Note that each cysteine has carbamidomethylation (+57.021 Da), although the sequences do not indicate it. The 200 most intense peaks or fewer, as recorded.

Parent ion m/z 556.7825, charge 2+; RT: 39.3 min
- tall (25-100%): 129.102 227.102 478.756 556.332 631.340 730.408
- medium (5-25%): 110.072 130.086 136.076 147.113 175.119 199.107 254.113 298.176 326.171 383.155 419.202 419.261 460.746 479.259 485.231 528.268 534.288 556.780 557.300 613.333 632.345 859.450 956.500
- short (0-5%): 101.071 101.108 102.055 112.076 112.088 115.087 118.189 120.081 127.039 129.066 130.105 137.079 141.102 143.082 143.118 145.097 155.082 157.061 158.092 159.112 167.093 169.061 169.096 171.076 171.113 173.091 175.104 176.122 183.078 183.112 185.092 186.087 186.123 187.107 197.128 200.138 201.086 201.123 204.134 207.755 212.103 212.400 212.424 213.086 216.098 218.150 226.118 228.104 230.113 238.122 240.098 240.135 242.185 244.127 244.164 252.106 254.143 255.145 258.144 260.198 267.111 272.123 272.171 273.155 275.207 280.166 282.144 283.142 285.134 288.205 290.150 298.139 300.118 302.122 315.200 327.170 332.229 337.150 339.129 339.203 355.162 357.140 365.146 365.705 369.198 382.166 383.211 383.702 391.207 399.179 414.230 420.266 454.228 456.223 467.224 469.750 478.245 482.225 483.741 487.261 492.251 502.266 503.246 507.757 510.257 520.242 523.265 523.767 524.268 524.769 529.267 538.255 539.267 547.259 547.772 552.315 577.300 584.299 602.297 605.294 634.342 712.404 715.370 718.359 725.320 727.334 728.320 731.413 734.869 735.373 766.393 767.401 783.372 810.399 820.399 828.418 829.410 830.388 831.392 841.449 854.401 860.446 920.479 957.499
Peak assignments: y1 +K (147.113) | y2 +K (275.207) | y3 +G (332.229) | y4 +S (419.261) | y5 +D (534.288) | y6 +P (631.340) | y7 +V (730.408) | y7^2 (365.705) | y8 +E (859.450) | y9 +P (956.500) | y9^2 (478.756) | b2 +(fo)-GA (157.061) | b3 +P (254.113) | b4 +E (383.155) | b5 +V (482.225) | y1-H2O (129.102) | y1-NH3 (130.086) | y3-NH3 (315.200) | y6-H2O (613.333) | y7-H2O (712.404) | y9-H2O^2 (469.750) | b4-H2O (365.146) | a2 (129.066) | a3 (226.118) | a4 (355.162) | a5 (454.228) | precursor-H2O^2 (547.772) | precursor^2 (556.780) | internal AP-CO (141.102) | internal AP (169.096) | internal PD-CO (185.092) | internal GK (186.123) | internal VP (197.128) | internal PE-CO (199.107) | internal PD (213.086) | internal PE (227.102) | internal SGK-H2O (255.145) | internal SGK (273.155) | internal APE (298.139) | internal PDS (300.118) | internal PEV (326.171) | internal PDSG (357.140) | internal PDSGK (485.231) | K immonium (101.108) | E immonium (102.055) | y1-H2O 13C (130.105) | internal PE 13C (228.104) | y4 13C (420.266) | y9^2 13C (479.259) | y6 13C (632.345) | y7 13C (731.413) | y9 13C (957.499)
Leading candidate: (fo)-GAPEVPDSGKK, moderate, 80%

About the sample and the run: Sample origin: Mus musculus. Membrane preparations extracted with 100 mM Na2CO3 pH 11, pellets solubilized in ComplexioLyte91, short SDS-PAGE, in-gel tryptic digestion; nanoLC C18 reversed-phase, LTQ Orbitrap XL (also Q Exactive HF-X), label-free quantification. The sample: genotype: wild type; material: skeletal muscle; extract: integral membrane fraction (carbonate-extracted); time: adult. Digestion was done with trypsin.